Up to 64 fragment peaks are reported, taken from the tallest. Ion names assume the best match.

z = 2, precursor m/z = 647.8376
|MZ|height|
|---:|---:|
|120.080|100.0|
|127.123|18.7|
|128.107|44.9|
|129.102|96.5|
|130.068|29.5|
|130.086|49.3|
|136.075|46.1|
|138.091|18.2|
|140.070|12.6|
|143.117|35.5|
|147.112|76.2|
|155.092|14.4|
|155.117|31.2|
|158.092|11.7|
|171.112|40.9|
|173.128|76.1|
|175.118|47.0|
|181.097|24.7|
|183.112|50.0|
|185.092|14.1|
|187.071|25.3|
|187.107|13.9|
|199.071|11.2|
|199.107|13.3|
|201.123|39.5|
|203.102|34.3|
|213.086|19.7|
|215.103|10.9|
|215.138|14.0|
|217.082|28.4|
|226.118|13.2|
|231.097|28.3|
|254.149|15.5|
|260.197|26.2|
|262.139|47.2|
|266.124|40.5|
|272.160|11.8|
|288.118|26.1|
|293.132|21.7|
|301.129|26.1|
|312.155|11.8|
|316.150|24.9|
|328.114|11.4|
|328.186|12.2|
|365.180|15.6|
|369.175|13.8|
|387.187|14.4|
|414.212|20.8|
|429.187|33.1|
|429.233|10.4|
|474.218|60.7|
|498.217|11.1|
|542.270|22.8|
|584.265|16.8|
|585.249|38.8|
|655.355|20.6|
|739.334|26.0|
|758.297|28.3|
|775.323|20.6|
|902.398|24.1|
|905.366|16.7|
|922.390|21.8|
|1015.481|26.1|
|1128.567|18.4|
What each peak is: y1 (147.112), y2 (260.197), b1 (155.117), b6 (775.323), b7 (922.390), y1-18 (129.102), y1-17 (130.086), b6-17 (758.297), b7-17 (905.366), a1 (127.123), F immonium (120.080)
Rank 1: (+26.02)-KFDDENFILK (tentative)
Precursor neutral mass: 1293.661 Da

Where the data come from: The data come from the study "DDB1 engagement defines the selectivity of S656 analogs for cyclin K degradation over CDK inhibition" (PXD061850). Sample: Homo sapiens. The protease here was trypsin. Measured on Q Exactive HF (HCD).